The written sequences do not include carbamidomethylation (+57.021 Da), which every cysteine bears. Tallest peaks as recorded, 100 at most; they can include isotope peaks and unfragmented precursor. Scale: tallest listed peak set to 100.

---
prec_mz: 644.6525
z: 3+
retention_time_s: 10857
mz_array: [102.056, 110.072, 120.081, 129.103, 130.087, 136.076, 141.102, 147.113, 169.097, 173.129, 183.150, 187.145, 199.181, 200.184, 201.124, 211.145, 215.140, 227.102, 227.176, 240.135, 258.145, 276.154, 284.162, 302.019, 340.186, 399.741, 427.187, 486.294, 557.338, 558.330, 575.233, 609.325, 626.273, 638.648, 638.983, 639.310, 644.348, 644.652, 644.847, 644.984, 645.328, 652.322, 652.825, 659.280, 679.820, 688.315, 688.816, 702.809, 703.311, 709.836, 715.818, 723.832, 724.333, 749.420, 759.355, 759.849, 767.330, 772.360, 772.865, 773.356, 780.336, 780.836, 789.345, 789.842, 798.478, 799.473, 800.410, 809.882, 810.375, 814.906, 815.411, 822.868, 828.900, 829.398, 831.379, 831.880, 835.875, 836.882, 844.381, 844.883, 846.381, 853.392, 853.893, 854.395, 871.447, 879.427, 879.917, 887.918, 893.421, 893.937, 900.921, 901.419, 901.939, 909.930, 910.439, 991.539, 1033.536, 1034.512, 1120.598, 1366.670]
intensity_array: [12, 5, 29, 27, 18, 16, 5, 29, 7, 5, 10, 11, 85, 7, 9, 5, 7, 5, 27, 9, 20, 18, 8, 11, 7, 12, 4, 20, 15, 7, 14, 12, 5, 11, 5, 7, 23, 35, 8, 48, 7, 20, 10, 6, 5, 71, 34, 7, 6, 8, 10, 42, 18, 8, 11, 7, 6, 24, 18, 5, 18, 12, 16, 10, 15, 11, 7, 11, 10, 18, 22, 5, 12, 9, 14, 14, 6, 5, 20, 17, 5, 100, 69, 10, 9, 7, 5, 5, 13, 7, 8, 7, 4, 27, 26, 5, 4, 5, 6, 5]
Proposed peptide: no confident match

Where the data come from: The sample is from Homo sapiens. Recorded for this sample: run type: pooled QC; method: Q Exactive HF-X, label-free data-dependent acquisition, unfractionated. Enzyme: trypsin. The technique used to fragment the peptides was HCD.